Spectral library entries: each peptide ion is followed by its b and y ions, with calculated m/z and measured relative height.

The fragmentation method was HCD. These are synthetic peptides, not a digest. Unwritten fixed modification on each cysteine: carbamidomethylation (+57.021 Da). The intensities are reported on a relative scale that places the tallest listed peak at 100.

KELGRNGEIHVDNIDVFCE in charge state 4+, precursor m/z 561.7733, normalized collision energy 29
148.060 55 y1
258.145 1 b2
308.091 42 y2
371.229 1 b3
450.237 1 b12+++
455.159 4 y3
488.251 9 b13+++
525.946 4 b14+++
564.288 100 b15+++
567.804 3 b10++
597.311 6 b16+++
617.339 5 b11++
674.852 5 b12++
731.873 6 b13++
788.416 6 b14++
845.929 83 b15++
895.463 52 b16++
968.997 8 b17++
997.543 1 b9

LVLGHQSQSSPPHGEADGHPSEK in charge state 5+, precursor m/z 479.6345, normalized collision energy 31
147.113 15 y1
213.160 52 b2
230.624 17 y4++
257.121 1 y7+++
276.155 7 y2
299.153 3 y5++
326.244 1 b3
327.664 42 y6++
363.187 11 y3
385.177 2 y7++
388.507 7 y11+++
420.696 5 y8++
420.858 7 y12+++
453.209 60 y13+++
460.240 100 y4
482.220 4 y14+++
485.217 1 y9++
511.231 1 y15+++
513.728 15 y10++
520.324 1 b5
553.917 1 y16+++
582.257 28 y11++
582.927 1 y17+++
625.614 1 y18+++
630.784 25 y12++
654.321 7 y6
671.300 6 y19+++
679.310 61 y13++
690.307 11 y20+++
722.826 10 y14++
728.002 5 y21+++
766.342 16 y15++
769.348 3 y7
830.372 1 y16++
840.385 3 y8
873.888 3 y17++
937.917 2 y18++
969.427 1 y9
1026.449 9 y10
1163.508 2 y11
1260.560 3 y12

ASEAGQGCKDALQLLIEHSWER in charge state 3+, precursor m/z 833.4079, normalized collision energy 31
159.076 12 b2
175.119 47 y1
288.119 22 b3
357.670 12 y5++
359.156 10 b4
422.191 11 y6++
478.733 21 y7++
490.241 12 y3
535.275 14 y8++
538.227 14 b11++
577.273 46 y4
591.817 11 y9++
594.769 9 b12++
658.799 45 b13++
714.332 70 y5
715.341 51 b14++
747.907 11 y12++
828.425 7 b16++
843.374 100 y6
869.468 9 y14++
949.483 11 y15++
956.458 100 y7
977.994 50 y16++
1004.410 12 b10
1069.542 81 y8
1070.534 70 y18++
1075.447 20 b11
1106.052 19 y19++
1162.552 8 b21++
1182.627 41 y9
1188.531 26 b12
1310.685 21 y10
1423.769 11 y11

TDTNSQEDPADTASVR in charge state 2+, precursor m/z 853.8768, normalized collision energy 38
175.119 14 y1
217.082 17 b2
274.187 3 y2
318.130 4 b3
361.219 6 y3
432.257 6 y4
533.304 37 y5
648.331 6 y6
719.368 3 y7
816.421 100 y8
931.448 14 y9
1060.491 16 y10
1188.549 7 y11
1275.581 8 y12
1389.624 3 y13

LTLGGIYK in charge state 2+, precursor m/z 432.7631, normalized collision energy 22
147.113 2 y1
215.139 41 b2
310.176 4 y2
325.697 5 y6++
328.223 1 b3
376.221 3 y7++
385.245 1 b4
423.260 1 y3
442.266 1 b5
480.282 3 y4
537.303 27 y5
555.350 1 b6
650.387 100 y6
718.413 1 b7
751.435 41 y7